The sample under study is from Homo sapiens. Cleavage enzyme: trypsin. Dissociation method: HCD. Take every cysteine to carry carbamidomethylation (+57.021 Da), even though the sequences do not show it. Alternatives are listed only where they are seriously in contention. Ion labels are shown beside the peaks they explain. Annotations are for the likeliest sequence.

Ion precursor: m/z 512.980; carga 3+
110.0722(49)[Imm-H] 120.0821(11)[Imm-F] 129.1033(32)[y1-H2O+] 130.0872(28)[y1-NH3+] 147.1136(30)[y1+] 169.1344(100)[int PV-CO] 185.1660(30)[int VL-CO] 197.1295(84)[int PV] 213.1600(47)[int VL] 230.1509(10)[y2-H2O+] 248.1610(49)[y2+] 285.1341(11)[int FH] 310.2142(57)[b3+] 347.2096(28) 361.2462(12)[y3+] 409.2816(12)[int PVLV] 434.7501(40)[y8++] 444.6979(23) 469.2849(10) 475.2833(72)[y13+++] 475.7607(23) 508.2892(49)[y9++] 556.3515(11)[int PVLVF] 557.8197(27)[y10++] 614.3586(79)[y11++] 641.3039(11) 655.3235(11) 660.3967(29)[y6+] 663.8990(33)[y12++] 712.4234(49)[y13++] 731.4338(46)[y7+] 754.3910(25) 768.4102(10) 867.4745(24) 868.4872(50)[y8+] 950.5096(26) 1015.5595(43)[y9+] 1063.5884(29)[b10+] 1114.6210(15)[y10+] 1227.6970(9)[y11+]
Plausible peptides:
1. IPVLVFHADAILTK [almost certain, 99%]
PTMs: none | Monoisotopic mass: 1535.9076 Da | Backbone bonds with an ion: 12 of 13 | Species: Homo sapiens